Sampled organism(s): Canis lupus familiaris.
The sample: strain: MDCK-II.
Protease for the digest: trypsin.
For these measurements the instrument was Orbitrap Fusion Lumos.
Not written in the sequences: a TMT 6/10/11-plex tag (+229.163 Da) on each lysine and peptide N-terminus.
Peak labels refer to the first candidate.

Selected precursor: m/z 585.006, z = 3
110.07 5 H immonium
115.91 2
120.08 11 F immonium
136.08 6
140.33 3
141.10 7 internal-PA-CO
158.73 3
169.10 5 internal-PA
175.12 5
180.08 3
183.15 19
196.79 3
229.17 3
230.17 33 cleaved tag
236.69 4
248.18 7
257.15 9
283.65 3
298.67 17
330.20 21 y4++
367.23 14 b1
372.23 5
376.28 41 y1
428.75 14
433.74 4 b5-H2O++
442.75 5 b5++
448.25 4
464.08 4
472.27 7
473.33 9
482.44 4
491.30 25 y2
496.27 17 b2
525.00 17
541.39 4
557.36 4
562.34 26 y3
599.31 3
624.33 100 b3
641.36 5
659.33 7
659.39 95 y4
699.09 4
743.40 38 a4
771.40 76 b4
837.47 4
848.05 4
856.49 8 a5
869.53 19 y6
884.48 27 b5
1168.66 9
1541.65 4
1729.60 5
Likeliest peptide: HEQFIPIPADK (0.99)
Cleavages seen: 9 of 10
Source protein: Proline rich coiled-coil 2C (PRRC2C, A0A8C0SKS8)
Measured neutral mass: 1751.996 Da